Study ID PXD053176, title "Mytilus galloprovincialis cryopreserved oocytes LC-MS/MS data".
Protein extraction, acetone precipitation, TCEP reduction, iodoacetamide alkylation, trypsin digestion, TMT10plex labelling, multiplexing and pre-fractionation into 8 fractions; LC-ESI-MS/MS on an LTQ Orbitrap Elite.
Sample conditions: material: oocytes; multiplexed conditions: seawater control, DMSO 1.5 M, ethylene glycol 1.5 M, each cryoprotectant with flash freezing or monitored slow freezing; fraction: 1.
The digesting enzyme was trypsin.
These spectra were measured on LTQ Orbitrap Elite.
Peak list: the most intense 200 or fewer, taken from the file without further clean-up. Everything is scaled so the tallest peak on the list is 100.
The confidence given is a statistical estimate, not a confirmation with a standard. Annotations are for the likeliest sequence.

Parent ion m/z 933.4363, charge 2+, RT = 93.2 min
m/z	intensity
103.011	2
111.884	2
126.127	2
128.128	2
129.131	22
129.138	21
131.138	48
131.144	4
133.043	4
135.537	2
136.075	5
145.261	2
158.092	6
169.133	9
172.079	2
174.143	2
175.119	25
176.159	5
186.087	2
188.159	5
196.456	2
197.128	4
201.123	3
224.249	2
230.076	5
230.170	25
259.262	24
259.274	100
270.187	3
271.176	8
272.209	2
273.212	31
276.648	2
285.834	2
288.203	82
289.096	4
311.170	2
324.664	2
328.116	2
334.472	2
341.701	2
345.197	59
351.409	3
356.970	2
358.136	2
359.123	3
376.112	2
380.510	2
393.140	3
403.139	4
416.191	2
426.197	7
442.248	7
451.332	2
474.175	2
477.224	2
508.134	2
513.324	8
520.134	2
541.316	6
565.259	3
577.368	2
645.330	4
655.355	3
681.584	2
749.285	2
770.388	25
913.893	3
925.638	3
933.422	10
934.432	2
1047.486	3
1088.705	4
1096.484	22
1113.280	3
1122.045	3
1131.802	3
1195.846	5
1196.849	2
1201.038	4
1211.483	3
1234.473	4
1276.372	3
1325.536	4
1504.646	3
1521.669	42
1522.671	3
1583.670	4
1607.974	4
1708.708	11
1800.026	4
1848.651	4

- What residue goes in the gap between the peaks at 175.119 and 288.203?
  A residue mass of 113.084, that of leucine or isoleucine (L/I), matches the observed gap of 113.084.

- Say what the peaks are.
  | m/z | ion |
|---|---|
| 175.119 | y1 |
| 288.203 | y2 |
| 645.330 | y6 |
| 1096.484 | y9 |
| 1521.669 | y13 |
| 345.197 | b1 |
| 442.248 | b2 |
| 541.316 | b3 |
| 655.355 | b4 |
| 770.388 | b5 |
| 158.092 | y1-NH3 |
| 271.176 | y2-NH3 |
| 1504.646 | y13-NH3 |
| 513.324 | a3 |
| 169.133 | internal PV-CO |
| 186.087 | internal NA |
| 197.128 | internal PV |
| 230.076 | internal ND |
| 289.096 | internal C[+57.0215]Q |
| 311.170 | internal PVN |
| 358.136 | internal NAGD |
| 393.140 | internal NDY |
| 403.139 | internal C[+57.0215]QN |
| 426.197 | internal PVND |
| 474.175 | internal C[+57.0215]QNA |
| 749.285 | internal PVNDYC[+57.0215] |
| 133.043 | imm C(cam) |
| 136.075 | imm Y |
| 230.170 | tag ion |
| 126.127 | reporter |
| 128.128 | reporter |
| 129.131 | reporter |
| 129.138 | reporter |
| 131.138 | reporter |
| 131.144 | reporter |
| 1522.671 | y13 isotope |

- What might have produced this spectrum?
  [+229.1629]-DPVNDYC[+57.0215]QNAGDIR - 99%

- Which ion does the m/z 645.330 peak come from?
  The ion observed at m/z 645.330 is y6. It represents the last 6 residues (NAGDIR), charge 1+.

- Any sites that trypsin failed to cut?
  The peptide contains none.